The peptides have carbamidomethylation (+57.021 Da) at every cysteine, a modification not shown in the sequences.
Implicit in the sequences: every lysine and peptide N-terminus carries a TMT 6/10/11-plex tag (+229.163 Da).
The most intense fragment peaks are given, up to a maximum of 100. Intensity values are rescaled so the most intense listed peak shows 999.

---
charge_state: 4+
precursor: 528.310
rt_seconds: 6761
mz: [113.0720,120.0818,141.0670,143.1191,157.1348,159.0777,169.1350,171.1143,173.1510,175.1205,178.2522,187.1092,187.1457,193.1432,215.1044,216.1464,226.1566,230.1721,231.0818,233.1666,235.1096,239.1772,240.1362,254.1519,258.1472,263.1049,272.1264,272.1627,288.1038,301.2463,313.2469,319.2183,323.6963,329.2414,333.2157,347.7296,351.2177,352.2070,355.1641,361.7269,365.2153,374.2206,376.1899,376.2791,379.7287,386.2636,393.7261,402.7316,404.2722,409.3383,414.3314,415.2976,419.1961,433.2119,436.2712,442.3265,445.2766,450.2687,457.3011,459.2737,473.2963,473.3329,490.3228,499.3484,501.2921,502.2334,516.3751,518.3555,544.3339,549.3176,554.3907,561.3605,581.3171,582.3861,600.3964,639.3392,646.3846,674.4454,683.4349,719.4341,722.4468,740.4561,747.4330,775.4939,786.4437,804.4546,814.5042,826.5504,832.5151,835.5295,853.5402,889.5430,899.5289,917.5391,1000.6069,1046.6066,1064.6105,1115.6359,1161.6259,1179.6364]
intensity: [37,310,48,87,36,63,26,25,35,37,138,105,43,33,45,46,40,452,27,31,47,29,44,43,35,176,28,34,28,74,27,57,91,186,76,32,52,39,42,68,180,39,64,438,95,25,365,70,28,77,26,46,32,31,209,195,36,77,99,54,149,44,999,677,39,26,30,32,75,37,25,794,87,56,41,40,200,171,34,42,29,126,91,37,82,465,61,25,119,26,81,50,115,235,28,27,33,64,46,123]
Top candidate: VLGM[Oxidation]TGIFDVGTLANK, probability 0.99
Modified residues: oxidation on M4; Calculated mass: 2109.1910 Da; Explained intensity: 72%; Protein match: Aldehyde oxidase and xanthine dehydrogenase molybdopterin binding (Dhaf_3146, B8G1B6); Location: 787-802; Taxon: Desulfitobacterium hafniense; Order not fixed by the main ion series: none
Marked peaks:
y2: 490.3228
y3: 561.3605
b3: 499.3484
b6: 804.4546
cleaved tag: 230.1721
y1: 376.2791
imm(F): 120.0818
b7: 917.5391
b4: 646.3846
b2: 442.3265
b1: 329.2414
internal FD: 263.1049
y4: 674.4454
y2-NH3: 473.2963
b6-CH4SO: 740.4561
b9: 1179.6364
y6: 832.5151
b7-H2O: 899.5289
internal DV-CO: 187.1092
b5: 747.4330
internal LG-CO: 143.1191
b6-H2O: 786.4437
b7-CH4SO: 853.5402
y3-NH3: 544.3339
a1: 301.2463
b9-CH4SO: 1115.6359
internal IFD: 376.1899
internal TG: 159.0777
y6-H2O: 814.5042
b4-CH4SO: 582.3861
a7: 889.5430
internal TG-H2O: 141.0670
internal FD-CO: 235.1096
b9-H2O: 1161.6259
internal DV: 215.1044
internal VGT-H2O: 240.1362
internal TGI-H2O: 254.1519
a5: 719.4341
y5: 775.4939
internal VGT: 258.1472
internal TGI: 272.1627
b5-CH4SO: 683.4349
b8: 1064.6105
internal LGM[Oxidation]T: 419.1961
internal GIFD: 433.2119
b8-CH4SO: 1000.6069
internal DVG: 272.1264
y8: 1046.6066
a2: 414.3314
internal LG: 171.1143

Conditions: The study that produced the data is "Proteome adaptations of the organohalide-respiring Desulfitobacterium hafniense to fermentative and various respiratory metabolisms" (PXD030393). The sample under study is from Desulfitobacterium hafniense DCB-2. Sample details: strain: DCB-2; material: cells; extract: OFF-Gel peptide fraction; fraction: 07. Protein cleavage by trypsin. Acquired on Orbitrap Fusion Lumos with HCD.